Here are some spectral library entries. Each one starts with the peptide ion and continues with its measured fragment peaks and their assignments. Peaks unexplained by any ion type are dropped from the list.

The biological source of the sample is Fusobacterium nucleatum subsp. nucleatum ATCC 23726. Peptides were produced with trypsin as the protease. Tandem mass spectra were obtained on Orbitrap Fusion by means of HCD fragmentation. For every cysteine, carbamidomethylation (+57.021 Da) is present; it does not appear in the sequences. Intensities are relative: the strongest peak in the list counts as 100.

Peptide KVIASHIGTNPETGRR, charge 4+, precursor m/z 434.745
171.113,9.4 int. IG
175.119,44.8 y1
185.165,27.7 int. VI-CO
197.104,12.8 int. SH-CO
213.160,14.0 int. VI
223.156,15.5 int. HI-CO
225.099,26.4 int. SH
245.149,15.1 y4++
251.151,11.3 int. HI
278.125,9.6 int. ASH-H2O
296.136,23.3 int. ASH
349.683,9.2 y6-NH3++
358.197,26.9 y6++
409.220,9.6 int. IASH
413.219,22.9 y11+++
442.228,10.0 y12+++
472.264,17.2 y4-NH3
485.247,12.4 y9-H2O++
489.290,16.3 y4
494.253,100.0 y9++
550.795,81.2 y10++
662.840,17.6 y12++
698.359,55.4 y13++
715.386,15.2 y6
970.473,13.0 y9-NH3
Certainty: 0.99

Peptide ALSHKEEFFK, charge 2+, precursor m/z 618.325
120.081,28.3 immonium F
129.102,85.7 y1-H2O
130.086,50.7 y1-NH3
147.113,100.0 y1
157.134,44.9 a2
244.166,79.2 a3
294.182,24.5 y2
482.749,20.6 y7++
526.265,20.5 y8++
699.338,18.9 y5
827.432,30.4 y6
Certainty: 0.99

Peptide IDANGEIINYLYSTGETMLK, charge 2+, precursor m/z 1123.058
201.124,41.2 a2
229.119,90.4 b2
260.198,59.3 y2
300.157,70.8 b3
301.116,93.4 int. DAN
358.137,34.9 int. DANG
391.200,96.7 int. INY
397.173,41.9 b4-NH3
414.201,44.3 b4
492.288,78.6 y4
583.241,83.4 b6-NH3
600.264,58.4 b6
678.353,66.8 y6
779.401,50.8 y7
866.434,100.0 y8
1029.497,84.6 y9
1142.581,45.3 y10
1143.584,57.9 y10 13C
Certainty: 0.99

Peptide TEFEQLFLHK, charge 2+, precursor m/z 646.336
120.081,83.6 immonium F
129.102,33.5 y1-H2O
130.087,22.6 y1-NH3
147.113,33.2 y1
203.103,100.0 a2
231.098,78.5 b2
249.124,25.4 int. EF-CO
251.151,14.5 int. LH
266.162,27.3 y2-H2O
277.119,22.5 int. EF
284.173,52.8 y2
353.183,12.4 int. EQL-H2O
371.194,13.8 int. EQL
397.257,18.8 y3
405.178,17.6 int. FEQ
544.326,23.5 y4
657.410,16.6 y5
768.443,12.6 y6-NH3
785.466,14.2 y6
914.513,18.0 y7
1061.579,21.3 y8
Certainty: 0.99

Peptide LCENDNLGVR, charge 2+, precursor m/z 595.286
133.043,17.1 immonium C(cam)
175.119,31.8 y1
246.128,14.1 a2
274.123,22.9 b2
331.210,32.6 y3
444.294,14.7 y4
558.337,47.9 y5
673.364,22.9 y6
787.407,61.6 y7
898.439,16.7 y8-H2O
899.428,14.7 y8-NH3
916.450,100.0 y8
1076.480,26.1 y9
Certainty: 0.99